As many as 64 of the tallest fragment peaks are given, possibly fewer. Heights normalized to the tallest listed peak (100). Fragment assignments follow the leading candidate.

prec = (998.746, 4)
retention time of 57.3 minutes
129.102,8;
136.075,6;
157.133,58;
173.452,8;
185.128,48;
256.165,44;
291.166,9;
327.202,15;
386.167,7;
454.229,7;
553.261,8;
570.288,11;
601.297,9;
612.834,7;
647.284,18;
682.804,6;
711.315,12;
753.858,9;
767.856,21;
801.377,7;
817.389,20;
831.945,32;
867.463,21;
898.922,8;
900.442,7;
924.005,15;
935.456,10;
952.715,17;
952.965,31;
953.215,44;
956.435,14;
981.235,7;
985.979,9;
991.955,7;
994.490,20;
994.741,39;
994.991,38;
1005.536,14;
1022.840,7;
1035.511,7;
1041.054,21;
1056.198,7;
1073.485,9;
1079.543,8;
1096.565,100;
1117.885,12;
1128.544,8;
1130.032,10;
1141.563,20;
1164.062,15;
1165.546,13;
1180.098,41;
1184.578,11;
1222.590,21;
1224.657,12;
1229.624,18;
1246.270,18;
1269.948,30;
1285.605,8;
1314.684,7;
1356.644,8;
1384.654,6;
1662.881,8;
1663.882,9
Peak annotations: 291.166 y3 +GSK | 454.229 y4 +Y | 601.297 y5 +F | 801.377 y7 +AE | 900.442 y8 +V | 1096.565 y10 +PV | 1224.657 y11 +K | 612.834 y11^2 | 1662.881 y15 | 831.945 y15^2 | 867.463 y16^2 +A | 924.005 y17^2 +L | 1005.536 y18^2 +Y | 1041.054 y19^2 +A | 1180.098 y21^2 +YD | 1229.624 y22^2 +V | 1314.684 y24^2 +GL | 1022.840 y28^3 | 1079.543 y30^3 +AV | 1117.885 y31^3 +D | 1141.563 y32^3 +A | 1184.578 y33^3 +E | 1222.590 y34^3 +N | 1246.270 y35^3 +A | 1269.948 y36^3 +A | 952.715 y36^4 | 185.128 b2 +AI | 256.165 b3 +A | 327.202 b4 +A | 570.288 b6 +NE | 129.102 y1-H2O | 553.261 b6-NH3 | 157.133 a2 | 994.490 parent-NH3^4 | 386.167 internal AANE | 136.075 immonium Y | 952.965 y36^4+i | 953.215 y36^4+2i | 994.741 parent-NH3^4+i | 994.991 parent-NH3^4+2i | 1663.882 y15+i
Top hit: AIAANEADAVTLDAGLVYDAYLAPNNLKPVVAEFYGSK with a calcium ion in place of two protons (+37.947 Da); the site is not settled
Confidence: fairly confident
Protein's organism: Homo sapiens
Measured neutral mass: 3990.955 Da

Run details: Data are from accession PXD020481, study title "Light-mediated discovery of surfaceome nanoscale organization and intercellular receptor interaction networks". Sample conditions: organism: Homo sapiens; material: purified holo-transferrin coupled to thiorhodamine singlet oxygen generator; biocytin-hydrazide: none; method: nanoLC reversed phase C18, Orbitrap Fusion Lumos, data-dependent acquisition. Proteins were subjected to digestion with trypsin. Fragmentation = HCD.